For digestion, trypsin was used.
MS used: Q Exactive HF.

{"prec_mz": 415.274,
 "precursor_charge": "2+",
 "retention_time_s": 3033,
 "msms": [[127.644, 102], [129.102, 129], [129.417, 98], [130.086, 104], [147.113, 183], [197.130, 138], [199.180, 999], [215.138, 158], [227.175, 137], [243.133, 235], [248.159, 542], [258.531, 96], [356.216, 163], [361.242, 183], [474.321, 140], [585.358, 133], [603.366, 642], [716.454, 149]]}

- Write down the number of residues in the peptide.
  7 residues in total.

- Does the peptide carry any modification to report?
  No reportable modification.

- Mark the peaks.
  199.180 a2+; 603.366 y5+; 248.159 y2+; 243.133 int. LE; 147.113 y1+; 361.242 y3+; 356.216 b3+; 215.138 int. LT; 716.454 y6+; 474.321 y4+; 197.130 int. LT-H2O; 227.175 b2+; 585.358 y5-H2O+; 129.102 y1-H2O+; 130.086 y1-NH3+

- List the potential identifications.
  LLELLTK (fairly high)

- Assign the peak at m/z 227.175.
  The peak at m/z 227.175 is the ion b2+, which here means the first 2 residues (LL), charge 1+.